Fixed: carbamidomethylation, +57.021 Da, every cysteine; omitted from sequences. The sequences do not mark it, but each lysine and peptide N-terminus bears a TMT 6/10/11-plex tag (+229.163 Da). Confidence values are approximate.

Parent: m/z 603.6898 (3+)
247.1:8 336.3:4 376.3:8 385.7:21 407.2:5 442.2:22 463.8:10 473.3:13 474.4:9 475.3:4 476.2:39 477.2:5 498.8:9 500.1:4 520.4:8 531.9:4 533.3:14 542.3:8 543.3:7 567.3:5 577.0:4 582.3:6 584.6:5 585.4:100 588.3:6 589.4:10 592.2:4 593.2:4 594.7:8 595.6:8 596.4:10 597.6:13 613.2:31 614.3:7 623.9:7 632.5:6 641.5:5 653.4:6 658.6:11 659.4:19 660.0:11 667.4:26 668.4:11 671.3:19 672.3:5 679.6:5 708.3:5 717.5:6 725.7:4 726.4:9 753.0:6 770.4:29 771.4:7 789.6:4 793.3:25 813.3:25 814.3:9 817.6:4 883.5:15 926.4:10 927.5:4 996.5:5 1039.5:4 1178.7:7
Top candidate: AGIEAVLLSLHPGFR (0.99)
Share of listed intensity explained: 53% | Cleavages seen: 7 of 14 | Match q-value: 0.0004 | Protein: GDP-D-glucose phosphorylase 1 (GDPGP1, Q6ZNW5) | Organism: Homo sapiens | Measured neutral mass: 1808.048 Da
Matched peaks: 385.7 -> b6(2+); 407.2 -> y7(2+); 442.2 -> b7(2+); 463.8 -> y8(2+); 476.2 -> y4; 477.2 -> y4 iso1; 498.8 -> b8(2+); 520.4 -> y9(2+); 533.3 -> b9-H2O(2+); 542.3 -> b9(2+); 582.3 -> b4-H2O; 596.4 -> y11-H2O(2+); 597.6 -> precursor-H2O(3+); 613.2 -> y5; 614.3 -> y5 iso1; 667.4 -> b11(2+); 671.3 -> b5; 672.3 -> b5 iso1; 708.3 -> y6-H2O; 726.4 -> y13(2+) or y6; 770.4 -> b6; 771.4 -> b6 iso1; 813.3 -> y7; 814.3 -> y7 iso1; 883.5 -> b7; 926.4 -> y8; 927.5 -> y8 iso1; 996.5 -> b8; 1039.5 -> y9; 1178.7 -> b10-H2O

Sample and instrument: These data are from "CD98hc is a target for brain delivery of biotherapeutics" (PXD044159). Source organism: Homo sapiens. Digestion protease: trypsin. Instrument: Orbitrap Fusion, CID. Fragment tolerance: 0.5 m/z.